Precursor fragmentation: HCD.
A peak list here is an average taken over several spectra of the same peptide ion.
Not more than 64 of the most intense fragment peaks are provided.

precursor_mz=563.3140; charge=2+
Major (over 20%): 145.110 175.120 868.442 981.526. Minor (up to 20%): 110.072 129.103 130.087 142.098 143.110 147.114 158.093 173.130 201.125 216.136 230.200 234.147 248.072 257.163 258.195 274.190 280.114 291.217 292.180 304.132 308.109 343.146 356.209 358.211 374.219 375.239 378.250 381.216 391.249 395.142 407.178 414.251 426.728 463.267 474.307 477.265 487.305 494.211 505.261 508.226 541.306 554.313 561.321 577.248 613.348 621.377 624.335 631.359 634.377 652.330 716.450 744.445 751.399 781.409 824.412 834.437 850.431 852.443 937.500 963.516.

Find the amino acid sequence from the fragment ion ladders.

The precursor has m/z 563.3140 and charge 2+, which gives a neutral mass of 1124.613 Da.

Take water plus a proton (19.018) as the start and read the y series from the C-terminus:
y1 175.120: +156.102 = R
y2 274.190: +99.070 = V
y3 375.239: +101.049 = T
y4 474.307: +99.068 = V
y5 621.377: +147.070 = F
y? 781.409: +160.032 = a mass that would fit C + G
y? 868.442: +87.033 = S
Taking the last y ion from MH+ leaves 257.18 = L/I with the terminal +144.10

The b series goes from the N-terminus, and its starting value is a proton (1.007):
b1 258.195: +257.188 = L/I with the terminal +144.10
b? 505.261: +247.066 = residues left unassigned
b? 652.330: +147.069 = F
b? 751.399: +99.069 = V
b? 852.443: +101.044 = T
From the final b ion to the full peptide (MH+, water subtracted): 255.17 = a mass that would fit R + V

Result: [+144.1021]-LS<160.032>FVTVR, incomplete where a mass is shown. Read L as L or I.

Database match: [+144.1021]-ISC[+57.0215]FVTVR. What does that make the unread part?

Gap 160.032 -> C[+57.0215] (160.031)
Peptide mass: 1124.613 Da (calculated).

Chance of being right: 0.99
Assignments:
145.110,cleaved tag
158.093,y1-NH3
173.130,internal VT-CO
175.120,y1
201.125,internal VT
230.200,a1
248.072,internal SC[+57.0215]
257.163,y2-NH3
258.195,b1
274.190,y2
280.114,internal C[+57.0215]F-CO
308.109,internal C[+57.0215]F
358.211,y3-NH3
375.239,y3
395.142,internal SC[+57.0215]F
407.178,internal C[+57.0215]FV
474.307,y4
477.265,a3
494.211,internal SC[+57.0215]FV
505.261,b3
508.226,internal C[+57.0215]FVT
554.313,prec-H2O^2
621.377,y5
624.335,a4
652.330,b4
751.399,b5
781.409,y6
834.437,b6-H2O
850.431,y7-H2O
852.443,b6
868.442,y7